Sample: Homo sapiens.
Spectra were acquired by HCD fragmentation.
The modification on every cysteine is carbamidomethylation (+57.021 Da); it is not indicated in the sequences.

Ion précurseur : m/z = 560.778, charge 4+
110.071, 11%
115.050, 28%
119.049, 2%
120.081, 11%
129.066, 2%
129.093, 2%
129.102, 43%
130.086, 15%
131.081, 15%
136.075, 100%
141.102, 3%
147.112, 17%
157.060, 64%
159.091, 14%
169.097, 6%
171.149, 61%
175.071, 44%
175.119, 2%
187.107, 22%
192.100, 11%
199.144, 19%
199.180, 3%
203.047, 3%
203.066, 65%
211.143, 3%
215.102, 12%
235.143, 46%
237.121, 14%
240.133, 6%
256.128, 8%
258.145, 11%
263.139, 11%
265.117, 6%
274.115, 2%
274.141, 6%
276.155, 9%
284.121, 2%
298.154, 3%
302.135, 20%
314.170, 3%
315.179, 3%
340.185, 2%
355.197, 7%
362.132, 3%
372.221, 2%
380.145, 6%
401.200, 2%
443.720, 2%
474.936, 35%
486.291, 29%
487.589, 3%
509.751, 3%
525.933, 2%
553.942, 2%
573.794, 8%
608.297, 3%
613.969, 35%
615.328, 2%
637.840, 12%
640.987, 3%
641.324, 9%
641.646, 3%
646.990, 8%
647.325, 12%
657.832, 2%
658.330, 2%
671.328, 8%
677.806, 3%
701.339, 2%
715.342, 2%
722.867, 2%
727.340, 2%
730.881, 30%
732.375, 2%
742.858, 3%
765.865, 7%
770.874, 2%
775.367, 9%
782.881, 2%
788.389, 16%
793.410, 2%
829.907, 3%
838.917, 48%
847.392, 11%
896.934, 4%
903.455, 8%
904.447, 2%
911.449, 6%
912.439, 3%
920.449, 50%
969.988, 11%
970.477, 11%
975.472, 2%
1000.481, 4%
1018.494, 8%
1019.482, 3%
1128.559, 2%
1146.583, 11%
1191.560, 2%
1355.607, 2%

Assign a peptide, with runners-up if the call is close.
SDVVYTDWKKDKCEPLEK, 99%

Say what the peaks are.
147.112 = y1 +K, 276.155 = y2 +E, 486.291 = y4 +PL, 615.328 = y5 +E, 775.367 = y6 +C, 903.455 = y7 +K, 1018.494 = y8 +D, 509.751 = y8(2+), 1146.583 = y9 +K, 573.794 = y9(2+), 637.840 = y10(2+) +K, 730.881 = y11(2+) +W, 487.589 = y11(3+), 788.389 = y12(2+) +D, 525.933 = y12(3+), 838.917 = y13(2+) +T, 920.449 = y14(2+) +Y, 613.969 = y14(3+), 969.988 = y15(2+) +V, 646.990 = y15(3+), 203.066 = b2 +SD, 302.135 = b3 +V, 401.200 = b4 +V, 129.102 = y1-18, 130.086 = y1-17, 258.145 = y2-18, 443.720 = y7-17(2+), 1000.481 = y8-18, 1128.559 = y9-18, 829.907 = y13-18(2+), 911.449 = y14-18(2+), 284.121 = b3-18, 175.071 = a2, 274.141 = a3, 171.149 = int VV-28, 187.107 = int DV-28, 199.144 = int VV, 211.143 = int PL, 215.102 = int DV, 235.143 = int VY-28, 237.121 = int YT-28, 263.139 = int VY, 265.117 = int YT, 314.170 = int DVV, 315.179 = int WK, 340.185 = int EPL, 362.132 = int YTD-18, 372.221 = int KKD, 380.145 = int YTD, 136.075 = imm Y, 159.091 = imm W, 647.325 = y15(3+) 13C